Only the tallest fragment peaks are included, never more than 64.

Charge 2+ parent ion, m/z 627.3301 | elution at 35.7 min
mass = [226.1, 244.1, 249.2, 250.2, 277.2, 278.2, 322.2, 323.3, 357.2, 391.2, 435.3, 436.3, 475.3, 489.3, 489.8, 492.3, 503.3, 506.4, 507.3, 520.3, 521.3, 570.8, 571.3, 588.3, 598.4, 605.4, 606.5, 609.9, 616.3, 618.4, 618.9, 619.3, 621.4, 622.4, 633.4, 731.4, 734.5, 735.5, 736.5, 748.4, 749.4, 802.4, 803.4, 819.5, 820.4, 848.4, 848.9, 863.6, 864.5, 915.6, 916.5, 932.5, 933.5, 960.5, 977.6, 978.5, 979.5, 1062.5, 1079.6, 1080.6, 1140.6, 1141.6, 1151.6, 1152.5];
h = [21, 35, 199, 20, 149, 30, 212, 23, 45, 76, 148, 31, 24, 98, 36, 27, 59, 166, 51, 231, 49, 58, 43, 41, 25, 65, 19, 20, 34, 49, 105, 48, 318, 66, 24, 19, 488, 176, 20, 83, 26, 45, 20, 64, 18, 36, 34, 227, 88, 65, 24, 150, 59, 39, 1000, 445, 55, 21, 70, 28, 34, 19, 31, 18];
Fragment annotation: 322.2: y2 +FR | 435.3: y3 +L | 506.4: y4 +A | 621.4: y5 +D | 734.5: y6 +I | 863.6: y7 +E | 977.6: y8 +N | 1140.6: y9 +Y | 570.8: y9++ | 277.2: b2 +LY | 391.2: b3 +N | 520.3: b4 +E | 633.4: b5 +I | 748.4: b6 +D | 819.5: b7 +A | 932.5: b8 +L | 1079.6: b9 +F | 960.5: y8-NH3 | 503.3: b4-NH3 | 616.3: b5-NH3 | 731.4: b6-NH3 | 802.4: b7-NH3 | 915.6: b8-NH3 | 1062.5: b9-NH3 | 249.2: a2 | 492.3: a4 | 605.4: a5 | 489.3: y4-NH3 or y8++ | 618.4: p-H2O++ | 436.3: y3 M+1 | 507.3: y4 M+1 | 521.3: b4 M+1 | 622.4: y5 M+1 | 735.5: y6 M+1 | 749.4: b6 M+1 | 803.4: b7-NH3 M+1 | 820.4: b7 M+1 | 864.5: y7 M+1 | 916.5: b8-NH3 M+1 | 933.5: b8 M+1 | 978.5: y8 M+1 | 1080.6: b9 M+1 | 1141.6: y9 M+1
Top candidate: LYNEIDALFR (99%)
Chemical formula: C58H88N14O17 | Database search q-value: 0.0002 | Taxon: Bifidobacterium longum | Precursor neutral mass: 1252.646 Da | Order taken from the database: none

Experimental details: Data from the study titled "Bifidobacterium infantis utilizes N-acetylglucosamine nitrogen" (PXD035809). Organisms in this study: Bifidobacterium longum subsp. infantis and Bifidobacterium longum subsp. infantis ATCC 15697 = JCM 1222 = DSM 20088. Protease: trypsin. Spectra were acquired on Orbitrap Fusion. Expect fragment mass errors of up to 0.5 m/z.